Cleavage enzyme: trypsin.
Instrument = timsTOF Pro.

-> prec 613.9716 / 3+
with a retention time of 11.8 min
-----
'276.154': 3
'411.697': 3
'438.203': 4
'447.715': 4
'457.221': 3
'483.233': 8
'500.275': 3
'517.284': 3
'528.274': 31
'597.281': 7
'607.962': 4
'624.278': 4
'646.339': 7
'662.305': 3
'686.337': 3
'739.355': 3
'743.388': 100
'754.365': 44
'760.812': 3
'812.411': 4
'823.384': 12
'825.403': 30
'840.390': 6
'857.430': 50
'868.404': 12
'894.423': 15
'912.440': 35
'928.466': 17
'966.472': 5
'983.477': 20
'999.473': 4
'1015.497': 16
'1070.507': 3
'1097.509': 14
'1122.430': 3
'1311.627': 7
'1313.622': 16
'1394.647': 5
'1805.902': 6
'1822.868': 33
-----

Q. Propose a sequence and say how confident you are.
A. KEAGAAPEASANPEAVAEK
Certainty: near certain, 99%

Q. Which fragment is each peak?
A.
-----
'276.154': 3 [y2]
'411.697': 3 [?]
'438.203': 4 [?]
'447.715': 4 [b10-H2O++]
'457.221': 3 [?]
'483.233': 8 [b11-H2O++]
'500.275': 3 [y5-NH3]
'517.284': 3 [?]
'528.274': 31 [b6]
'597.281': 7 [internal PEAVAE]
'607.962': 4 [prec-H2O+++]
'624.278': 4 [?]
'646.339': 7 [y6]
'662.305': 3 [b14++]
'686.337': 3 [?]
'739.355': 3 [?]
'743.388': 100 [y7]
'754.365': 44 [b8]
'760.812': 3 [?]
'812.411': 4 [?]
'823.384': 12 [?]
'825.403': 30 [b9]
'840.390': 6 [?]
'857.430': 50 [y8]
'868.404': 12 [?]
'894.423': 15 [b10-H2O]
'912.440': 35 [b10]
'928.466': 17 [y9]
'966.472': 5 [?]
'983.477': 20 [b11]
'999.473': 4 [?]
'1015.497': 16 [y10]
'1070.507': 3 [?]
'1097.509': 14 [b12]
'1122.430': 3 [?]
'1311.627': 7 [?]
'1313.622': 16 [?]
'1394.647': 5 [b15]
'1805.902': 6 [?]
'1822.868': 33 [?]
-----

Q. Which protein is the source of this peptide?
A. AMP-activated protein kinase glycogen-binding domain-containing protein (PDIGIT_LOCUS15635, A0A9W4USU9), residues 456 to 474.